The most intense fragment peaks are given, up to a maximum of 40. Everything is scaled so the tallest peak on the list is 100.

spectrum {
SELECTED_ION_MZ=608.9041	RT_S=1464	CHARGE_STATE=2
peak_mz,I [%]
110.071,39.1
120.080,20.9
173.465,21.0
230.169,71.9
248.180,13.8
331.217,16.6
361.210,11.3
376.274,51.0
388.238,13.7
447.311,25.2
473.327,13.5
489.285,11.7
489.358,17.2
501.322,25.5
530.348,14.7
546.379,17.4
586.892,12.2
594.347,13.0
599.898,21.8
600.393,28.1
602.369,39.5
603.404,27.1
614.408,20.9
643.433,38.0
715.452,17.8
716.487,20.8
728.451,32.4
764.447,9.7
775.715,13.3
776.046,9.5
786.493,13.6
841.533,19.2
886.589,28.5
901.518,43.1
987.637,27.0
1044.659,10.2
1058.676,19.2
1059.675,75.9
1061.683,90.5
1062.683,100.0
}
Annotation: 376.274 y1; 489.358 y2; 603.404 y3; 716.487 y4; 886.589 y6; 331.217 b1; 388.238 b2; 501.322 b3; 614.408 b4; 728.451 b5; 841.533 b6; 473.327 a3; 599.898 p-H2O++; 600.393 p-NH3++; 230.169 whole tag
Rank 1: [TMT6plex]-TGLLNLK[TMT6plex]
Reliability: 0.99
Mods: a TMT 6/10/11-plex tag on the N-terminus and a TMT 6/10/11-plex tag on K7
Molecular formula: C50[13C]8H103N11[15N]2O14
Calculated monoisotopic mass: 1215.7957 Da
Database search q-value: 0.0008
Source protein: Uncharacterized protein (CTHT_0014990, G0S1V7)
Residues: 402-408
Taxon: Chaetomium thermophilum

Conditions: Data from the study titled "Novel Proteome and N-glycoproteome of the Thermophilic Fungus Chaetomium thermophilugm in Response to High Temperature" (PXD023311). Organism of origin: Thermochaetoides thermophila. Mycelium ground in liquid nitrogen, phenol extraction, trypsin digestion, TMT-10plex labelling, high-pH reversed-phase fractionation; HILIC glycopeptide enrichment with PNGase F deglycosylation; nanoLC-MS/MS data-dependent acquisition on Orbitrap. Sample conditions: strain: CGMCC 3.17990; material: mycelium; medium: CCM medium; time: 3 days growth; temperature: 30, 50 and 55 °C mixed in one TMT set; fraction: 12. Proteolysis: trypsin. Mass spectrometer: Q Exactive Plus. Fragmentation method: HCD.